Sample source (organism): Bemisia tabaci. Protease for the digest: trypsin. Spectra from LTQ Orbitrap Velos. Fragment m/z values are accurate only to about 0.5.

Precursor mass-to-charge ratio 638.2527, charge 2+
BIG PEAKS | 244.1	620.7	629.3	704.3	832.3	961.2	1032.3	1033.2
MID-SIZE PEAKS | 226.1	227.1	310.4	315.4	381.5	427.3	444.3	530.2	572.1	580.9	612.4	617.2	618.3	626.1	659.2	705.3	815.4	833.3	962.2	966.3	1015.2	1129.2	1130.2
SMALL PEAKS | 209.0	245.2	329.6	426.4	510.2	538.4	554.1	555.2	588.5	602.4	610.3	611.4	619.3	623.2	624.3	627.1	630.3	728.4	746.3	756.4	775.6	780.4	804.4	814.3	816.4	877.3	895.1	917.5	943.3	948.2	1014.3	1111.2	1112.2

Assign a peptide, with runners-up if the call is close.
- DQAEQSSC(mmts)AYK (prob. 0.99)

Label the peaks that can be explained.
310.4 -> y2; 530.2 -> y4; 617.2 -> y5; 704.3 -> y6; 832.3 -> y7; 961.2 -> y8; 1032.3 -> y9; 244.1 -> b2; 315.4 -> b3; 444.3 -> b4; 572.1 -> b5; 659.2 -> b6; 746.3 -> b7; 895.1 -> b8; 966.3 -> b9; 1129.2 -> b10; 814.3 -> y7-H2O; 815.4 -> y7-NH3; 943.3 -> y8-H2O; 226.1 -> b2-H2O; 554.1 -> b5-H2O; 555.2 -> b5-NH3; 877.3 -> b8-H2O; 948.2 -> b9-H2O; 629.3 -> precursor-H2O(2+); 618.3 -> y5 M+1; 705.3 -> y6 M+1; 816.4 -> y7-NH3 M+1; 833.3 -> y7 M+1; 962.2 -> y8 M+1; 1033.2 -> y9 M+1; 1130.2 -> b10 M+1

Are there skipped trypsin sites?
Count: 0.

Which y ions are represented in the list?
y2, y4, y5, y6, y7, y8 and y9.

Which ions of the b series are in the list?
b2, b3, b4, b5, b6, b7, b8, b9 and b10.

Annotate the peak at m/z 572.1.
The peak at m/z 572.1 comes from b5, that is, the first 5 residues (DQAEQ), charge 1+.